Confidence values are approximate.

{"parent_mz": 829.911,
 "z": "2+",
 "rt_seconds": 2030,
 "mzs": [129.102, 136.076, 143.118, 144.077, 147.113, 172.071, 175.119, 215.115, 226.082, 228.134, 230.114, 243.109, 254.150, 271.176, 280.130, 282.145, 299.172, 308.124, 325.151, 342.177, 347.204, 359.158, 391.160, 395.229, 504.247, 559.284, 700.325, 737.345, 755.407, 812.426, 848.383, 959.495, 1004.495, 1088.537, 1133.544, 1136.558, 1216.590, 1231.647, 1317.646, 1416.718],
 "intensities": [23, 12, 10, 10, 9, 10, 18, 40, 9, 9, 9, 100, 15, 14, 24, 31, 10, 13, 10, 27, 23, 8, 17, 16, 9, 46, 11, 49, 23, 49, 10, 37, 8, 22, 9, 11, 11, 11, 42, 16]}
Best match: [+57.0215]-NAVTQEFGPVPDTAR, probability 80%; or another sequence or form, probability 20%
Ion assignments: 175.119 is y(1), 347.204 is y(3), 559.284 is y(5), 755.407 is y(7), 812.426 is y(8), 959.495 is y(9), 1088.537 is y(10), 1216.590 is y(11), 1317.646 is y(12), 1416.718 is y(13), 172.071 is b(1), 243.109 is b(2), 342.177 is b(3), 700.325 is b(6), 226.082 is b(2)-NH3, 325.151 is b(3)-NH3, 144.077 is a(1), 215.115 is a(2), 230.114 is TQ internal, 254.150 is GPV internal, 359.158 is TQE internal

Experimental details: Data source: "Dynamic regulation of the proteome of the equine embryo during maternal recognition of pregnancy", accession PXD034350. The biological source of the sample is Equus caballus. Sample conditions: material: embryo (conceptus). Protease used: trypsin. These are HCD spectra acquired on Q Exactive HF.